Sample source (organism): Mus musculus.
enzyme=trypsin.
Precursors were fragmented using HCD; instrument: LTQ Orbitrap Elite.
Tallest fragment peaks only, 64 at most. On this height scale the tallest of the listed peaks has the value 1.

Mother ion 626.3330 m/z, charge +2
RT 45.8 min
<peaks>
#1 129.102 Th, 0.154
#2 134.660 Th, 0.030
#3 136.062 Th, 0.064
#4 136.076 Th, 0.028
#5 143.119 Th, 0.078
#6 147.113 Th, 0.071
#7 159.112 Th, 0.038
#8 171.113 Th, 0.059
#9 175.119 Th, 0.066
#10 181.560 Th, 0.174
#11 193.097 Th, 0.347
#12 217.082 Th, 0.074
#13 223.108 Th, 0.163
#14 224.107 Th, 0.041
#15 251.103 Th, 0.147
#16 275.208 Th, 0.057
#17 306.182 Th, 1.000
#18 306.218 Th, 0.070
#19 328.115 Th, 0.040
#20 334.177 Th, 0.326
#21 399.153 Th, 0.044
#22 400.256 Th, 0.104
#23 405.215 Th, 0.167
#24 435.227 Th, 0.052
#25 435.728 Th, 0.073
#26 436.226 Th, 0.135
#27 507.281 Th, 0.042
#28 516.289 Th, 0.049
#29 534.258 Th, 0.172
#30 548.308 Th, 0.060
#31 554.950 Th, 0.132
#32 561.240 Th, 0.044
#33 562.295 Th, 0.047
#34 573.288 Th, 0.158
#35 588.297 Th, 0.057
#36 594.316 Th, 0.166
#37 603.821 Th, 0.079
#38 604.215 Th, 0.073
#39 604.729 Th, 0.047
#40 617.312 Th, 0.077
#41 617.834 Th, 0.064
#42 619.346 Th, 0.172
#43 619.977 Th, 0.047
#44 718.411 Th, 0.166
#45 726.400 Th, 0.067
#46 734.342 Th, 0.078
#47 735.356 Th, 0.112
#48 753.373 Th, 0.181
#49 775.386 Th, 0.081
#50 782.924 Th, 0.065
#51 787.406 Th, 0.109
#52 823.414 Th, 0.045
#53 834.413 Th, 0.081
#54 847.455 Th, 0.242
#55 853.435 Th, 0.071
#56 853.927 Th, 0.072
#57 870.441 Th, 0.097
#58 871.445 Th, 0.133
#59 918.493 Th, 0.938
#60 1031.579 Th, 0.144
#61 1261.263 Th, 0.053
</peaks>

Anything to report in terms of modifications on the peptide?
Yes. On the peptide: carbamidomethylation on the N-terminus.

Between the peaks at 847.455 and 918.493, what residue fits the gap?
That is a gap of 71.038, so it matches alanine (A) (residue mass 71.037).

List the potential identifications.
(cam)-YLAEVASGEKK (high, 85%)

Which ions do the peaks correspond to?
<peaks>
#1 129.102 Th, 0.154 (y1-H2O)
#2 134.660 Th, 0.030 (?)
#3 136.062 Th, 0.064 (?)
#4 136.076 Th, 0.028 (Imm-Y)
#5 143.119 Th, 0.078 (internal VA-CO)
#6 147.113 Th, 0.071 (y1)
#7 159.112 Th, 0.038 (?)
#8 171.113 Th, 0.059 (internal VA)
#9 175.119 Th, 0.066 (?)
#10 181.560 Th, 0.174 (?)
#11 193.097 Th, 0.347 (a1)
#12 217.082 Th, 0.074 (?)
#13 223.108 Th, 0.163 (?)
#14 224.107 Th, 0.041 (?)
#15 251.103 Th, 0.147 (?)
#16 275.208 Th, 0.057 (y2)
#17 306.182 Th, 1.000 (a2)
#18 306.218 Th, 0.070 (?)
#19 328.115 Th, 0.040 (?)
#20 334.177 Th, 0.326 (b2)
#21 399.153 Th, 0.044 (?)
#22 400.256 Th, 0.104 (?)
#23 405.215 Th, 0.167 (b3)
#24 435.227 Th, 0.052 (?)
#25 435.728 Th, 0.073 (?)
#26 436.226 Th, 0.135 (?)
#27 507.281 Th, 0.042 (y10-H2O++)
#28 516.289 Th, 0.049 (y10++)
#29 534.258 Th, 0.172 (b4)
#30 548.308 Th, 0.060 (y5)
#31 554.950 Th, 0.132 (?)
#32 561.240 Th, 0.044 (?)
#33 562.295 Th, 0.047 (?)
#34 573.288 Th, 0.158 (?)
#35 588.297 Th, 0.057 (?)
#36 594.316 Th, 0.166 (?)
#37 603.821 Th, 0.079 (?)
#38 604.215 Th, 0.073 (?)
#39 604.729 Th, 0.047 (?)
#40 617.312 Th, 0.077 (?)
#41 617.834 Th, 0.064 (?)
#42 619.346 Th, 0.172 (y6)
#43 619.977 Th, 0.047 (?)
#44 718.411 Th, 0.166 (y7)
#45 726.400 Th, 0.067 (?)
#46 734.342 Th, 0.078 (?)
#47 735.356 Th, 0.112 (?)
#48 753.373 Th, 0.181 (?)
#49 775.386 Th, 0.081 (?)
#50 782.924 Th, 0.065 (?)
#51 787.406 Th, 0.109 (?)
#52 823.414 Th, 0.045 (?)
#53 834.413 Th, 0.081 (?)
#54 847.455 Th, 0.242 (y8)
#55 853.435 Th, 0.071 (?)
#56 853.927 Th, 0.072 (?)
#57 870.441 Th, 0.097 (?)
#58 871.445 Th, 0.133 (?)
#59 918.493 Th, 0.938 (y9)
#60 1031.579 Th, 0.144 (y10)
#61 1261.263 Th, 0.053 (?)
</peaks>

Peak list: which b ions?
b2, b3 and b4.

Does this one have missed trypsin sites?
Yes, 1: after K10.

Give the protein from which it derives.
14-3-3 protein eta (Ywhah, P68510), residues 133 to 143.

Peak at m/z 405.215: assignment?
m/z 405.215 is labelled b3, which refers to the first 3 residues (YLA), charge 1+.